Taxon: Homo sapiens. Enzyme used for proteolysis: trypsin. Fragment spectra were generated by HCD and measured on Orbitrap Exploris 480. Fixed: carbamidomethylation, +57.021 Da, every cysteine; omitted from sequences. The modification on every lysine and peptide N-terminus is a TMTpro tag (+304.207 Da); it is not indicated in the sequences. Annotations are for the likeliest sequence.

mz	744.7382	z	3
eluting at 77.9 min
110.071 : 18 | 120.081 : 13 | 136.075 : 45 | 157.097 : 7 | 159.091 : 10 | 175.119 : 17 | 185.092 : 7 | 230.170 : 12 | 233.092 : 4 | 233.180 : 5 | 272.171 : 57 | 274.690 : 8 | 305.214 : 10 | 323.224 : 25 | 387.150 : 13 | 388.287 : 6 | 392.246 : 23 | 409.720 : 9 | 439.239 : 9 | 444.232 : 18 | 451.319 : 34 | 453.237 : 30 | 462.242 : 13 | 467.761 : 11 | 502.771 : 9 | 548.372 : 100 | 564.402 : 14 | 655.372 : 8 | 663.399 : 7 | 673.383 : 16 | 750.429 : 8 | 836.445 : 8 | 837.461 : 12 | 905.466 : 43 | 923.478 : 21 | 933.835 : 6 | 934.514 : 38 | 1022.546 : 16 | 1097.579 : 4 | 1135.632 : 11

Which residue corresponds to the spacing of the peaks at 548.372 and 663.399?
The residue matching the gap of 115.027 is aspartate (D), residue mass 115.027.

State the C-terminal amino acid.
K, lysine.

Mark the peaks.
| m/z | ion |
|---|---|
| 451.319 | y1 +K |
| 548.372 | y2 +P |
| 274.690 | y2²⁺ |
| 663.399 | y3 +D |
| 750.429 | y4 +S |
| 837.461 | y5 +S |
| 934.514 | y6 +P |
| 467.761 | y6²⁺ |
| 1097.579 | y7 +Y |
| 655.372 | y9²⁺ +VL |
| 392.246 | b1 +S |
| 673.383 | b4 +PPS |
| 836.445 | b5 +Y |
| 923.478 | b6 +S |
| 1022.546 | b7 +V |
| 1135.632 | b8 +L |
| 905.466 | b6-H2O |
| 157.097 | internal PS-CO |
| 185.092 | internal PS |
| 387.150 | internal PSSD |
| 136.075 | Imm-Y |
| 305.214 | tag ion |

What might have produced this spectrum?
SPPSYSVLYPSSDPK
Assignment confidence: almost certain, 99%

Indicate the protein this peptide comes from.
Synaptopodin (SYNPO, Q8N3V7), residues 580 to 594.